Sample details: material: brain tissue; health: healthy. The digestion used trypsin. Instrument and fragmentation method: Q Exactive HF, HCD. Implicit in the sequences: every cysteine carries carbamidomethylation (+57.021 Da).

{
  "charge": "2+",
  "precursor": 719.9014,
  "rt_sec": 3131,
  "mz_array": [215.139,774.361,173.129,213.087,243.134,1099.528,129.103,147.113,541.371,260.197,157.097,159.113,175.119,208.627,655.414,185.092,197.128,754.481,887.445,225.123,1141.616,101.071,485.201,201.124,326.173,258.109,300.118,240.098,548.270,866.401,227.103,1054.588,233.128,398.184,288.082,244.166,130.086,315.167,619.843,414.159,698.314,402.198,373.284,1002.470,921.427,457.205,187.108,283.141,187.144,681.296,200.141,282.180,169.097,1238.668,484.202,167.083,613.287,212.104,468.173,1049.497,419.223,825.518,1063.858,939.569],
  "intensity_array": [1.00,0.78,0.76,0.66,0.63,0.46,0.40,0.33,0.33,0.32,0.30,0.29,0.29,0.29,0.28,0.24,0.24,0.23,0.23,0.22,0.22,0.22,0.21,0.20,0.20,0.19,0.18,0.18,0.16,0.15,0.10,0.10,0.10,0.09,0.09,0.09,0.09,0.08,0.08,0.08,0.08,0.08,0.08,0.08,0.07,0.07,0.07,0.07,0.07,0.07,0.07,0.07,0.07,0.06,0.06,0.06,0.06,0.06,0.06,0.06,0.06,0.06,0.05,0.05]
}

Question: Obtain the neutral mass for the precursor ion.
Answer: First m/z − 1.00728, then × 2: 1437.788 Da.

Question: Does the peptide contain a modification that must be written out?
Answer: No modifications to list.

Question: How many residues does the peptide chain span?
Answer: 14 residues.

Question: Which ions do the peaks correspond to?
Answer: y1-H2O 129.103; y1-NH3 130.086; y1 147.113; a2 173.129; b2 201.124; y2 260.197; internal-PAI 282.180; internal-NPA 283.141; internal-PSD 300.118; y3 373.284; internal-PSDN 414.159; internal-PSDNA 485.201; y5 541.371; y12^2+ 619.843; y6 655.414; y7 754.481; y8 825.518; y9 939.569; b11-NH3 1049.497; y10 1054.588; y11 1141.616; y12 1238.668

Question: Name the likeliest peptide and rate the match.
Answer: TVPSDNAVNPAILK 0.99
Likely co-fragmented peptide: EIVPDIPEEQGSK [z=2] - b2 243.134; y4 419.223; y5 548.270; y7 774.361; y8 887.445; y9 1002.470; y10 1099.528